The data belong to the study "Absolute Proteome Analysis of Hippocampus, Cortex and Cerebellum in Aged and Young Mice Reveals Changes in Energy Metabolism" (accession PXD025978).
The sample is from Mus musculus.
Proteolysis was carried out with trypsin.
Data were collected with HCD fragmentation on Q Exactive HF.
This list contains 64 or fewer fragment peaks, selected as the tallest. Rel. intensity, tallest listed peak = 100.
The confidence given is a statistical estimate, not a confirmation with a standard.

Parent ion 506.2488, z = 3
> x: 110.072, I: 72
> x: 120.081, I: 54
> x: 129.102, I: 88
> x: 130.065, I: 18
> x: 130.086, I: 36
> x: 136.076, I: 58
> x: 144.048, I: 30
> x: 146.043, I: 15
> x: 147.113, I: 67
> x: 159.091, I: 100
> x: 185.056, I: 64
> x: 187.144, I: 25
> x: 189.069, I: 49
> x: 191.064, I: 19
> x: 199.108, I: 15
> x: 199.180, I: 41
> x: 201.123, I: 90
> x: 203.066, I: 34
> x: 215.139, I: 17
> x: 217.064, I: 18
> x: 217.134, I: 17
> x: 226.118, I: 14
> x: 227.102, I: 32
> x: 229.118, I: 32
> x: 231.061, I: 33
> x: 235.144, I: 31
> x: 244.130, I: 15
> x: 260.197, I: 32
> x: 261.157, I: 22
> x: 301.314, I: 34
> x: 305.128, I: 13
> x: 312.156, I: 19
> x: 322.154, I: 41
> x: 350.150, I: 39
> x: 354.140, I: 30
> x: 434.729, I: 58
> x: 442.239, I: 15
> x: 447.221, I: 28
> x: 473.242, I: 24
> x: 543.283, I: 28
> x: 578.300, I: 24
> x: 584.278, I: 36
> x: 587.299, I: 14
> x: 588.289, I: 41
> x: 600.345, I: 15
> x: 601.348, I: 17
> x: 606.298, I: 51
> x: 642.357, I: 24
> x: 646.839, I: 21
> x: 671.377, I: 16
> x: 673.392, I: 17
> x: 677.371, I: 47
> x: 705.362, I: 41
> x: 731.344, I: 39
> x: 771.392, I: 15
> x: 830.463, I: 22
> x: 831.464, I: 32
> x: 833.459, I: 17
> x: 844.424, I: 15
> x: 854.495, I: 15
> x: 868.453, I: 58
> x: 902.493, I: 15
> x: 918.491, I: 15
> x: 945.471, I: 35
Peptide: DDIDITLFHGENK
Est. probability: 99%
Alternatives: n/a
PTMs: none
Molecular formula: C66H101N17O24
Calculated mass: 1515.7205 Da
Error: +2.7 ppm
Matched intensity: 30%
Cleavages seen: 9 of 12
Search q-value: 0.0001
Measured neutral mass: 1515.725 Da
Order taken from the database: D4-I5, G10-E11
Assigned peaks:
* 147.113 = y1
* 261.157 = y2
* 447.221 = y4
* 584.278 = y5
* 731.344 = y6
* 844.424 = y7
* 945.471 = y8
* 473.242 = y8(2+)
* 587.299 = y10(2+)
* 231.061 = b2
* 129.102 = y1-H2O
* 130.086 = y1-NH3
* 244.130 = y2-NH3
* 578.300 = y10-H2O(2+)
* 203.066 = a2
* 110.072 = immonium H
* 120.081 = immonium F